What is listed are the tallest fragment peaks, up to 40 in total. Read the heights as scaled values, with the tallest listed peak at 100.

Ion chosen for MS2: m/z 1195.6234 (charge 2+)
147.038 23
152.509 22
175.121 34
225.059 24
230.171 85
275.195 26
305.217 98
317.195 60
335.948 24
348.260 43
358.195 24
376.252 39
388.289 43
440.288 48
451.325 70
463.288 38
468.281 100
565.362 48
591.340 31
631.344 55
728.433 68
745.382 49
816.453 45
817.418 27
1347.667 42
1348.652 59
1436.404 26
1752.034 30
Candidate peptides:
1. (tmtpro)-ASAGPQVQPSTSASSANLDAAR: 0.90
Calculated mass: 2389.2158 Da | Error: +6.9 ppm | Share of listed intensity explained: 36% | Backbone bonds with an ion: 8 of 21 | Residues whose order the peaks leave open: A3-G4, P5-Q6, V7-Q8, P9-S14, S15-D19
Identified fragments: [(175.12, "y1"), (305.22, "whole tag"), (317.20, "y3"), (348.26, "a1"), (376.25, "b1"), (463.29, "b2"), (591.34, "b4"), (816.45, "b6"), (817.42, "y8"), (1347.67, "y14")]

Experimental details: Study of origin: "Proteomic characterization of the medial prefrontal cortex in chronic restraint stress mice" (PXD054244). The sample comes from Mus musculus. Sample details: material: medial prefrontal cortex. The protease used was trypsin. Mass spectrometer: Orbitrap Fusion Lumos.